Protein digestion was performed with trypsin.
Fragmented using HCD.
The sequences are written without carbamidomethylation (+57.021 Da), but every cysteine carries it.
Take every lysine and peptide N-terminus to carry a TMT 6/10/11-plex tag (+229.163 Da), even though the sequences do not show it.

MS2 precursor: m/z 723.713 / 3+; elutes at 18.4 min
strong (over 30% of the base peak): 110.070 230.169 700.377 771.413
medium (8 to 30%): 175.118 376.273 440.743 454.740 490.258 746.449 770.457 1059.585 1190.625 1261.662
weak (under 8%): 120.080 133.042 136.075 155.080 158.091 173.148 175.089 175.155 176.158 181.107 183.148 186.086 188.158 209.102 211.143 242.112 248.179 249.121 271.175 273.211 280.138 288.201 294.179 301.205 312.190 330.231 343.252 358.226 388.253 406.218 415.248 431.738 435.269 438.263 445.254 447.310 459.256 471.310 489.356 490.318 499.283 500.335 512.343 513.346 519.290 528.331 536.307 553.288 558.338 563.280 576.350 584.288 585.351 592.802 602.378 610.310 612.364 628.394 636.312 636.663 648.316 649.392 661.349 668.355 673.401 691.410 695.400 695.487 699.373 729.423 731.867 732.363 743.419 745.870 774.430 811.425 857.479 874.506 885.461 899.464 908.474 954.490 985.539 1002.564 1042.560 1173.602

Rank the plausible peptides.
ANIGDAHAMGQQPITFLR
Estimated confidence: firm, 99%

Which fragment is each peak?
110.070: immonium H, 120.080: immonium F, 158.091: y1-NH3, 175.118: y1, 181.107: internal-AH-CO, 183.148: internal-PI-CO, 186.086: internal-GQ, 209.102: internal-AH, 211.143: internal-PI, 230.169: intact tag, 249.121: internal-TF, 271.175: y2-NH3, 273.211: a1, 280.138: internal-AHA, 288.201: y2, 294.179: internal-PIT-H2O, 301.205: b1, 312.190: internal-PIT, 415.248: b2, 435.269: y3, 454.740: b7 2+, 459.256: internal-PITF, 490.258: b8 2+, 500.335: a3, 519.290: y4-NH3, 528.331: b3, 584.288: b10 2+, 585.351: b4, 648.316: b11 2+, 649.392: y5, 700.377: b5, 729.423: y6-NH3, 743.419: a6, 746.449: y6, 771.413: b6, 857.479: y7-NH3, 874.506: y7, 908.474: b7, 985.539: y8-NH3, 1002.564: y8, 1042.560: y9-NH3, 1059.585: y9, 1173.602: y10-NH3, 1190.625: y10, 1261.662: y11

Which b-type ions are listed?
b1, b2, b3, b4, b5, b6, b7, b8, b10 and b11.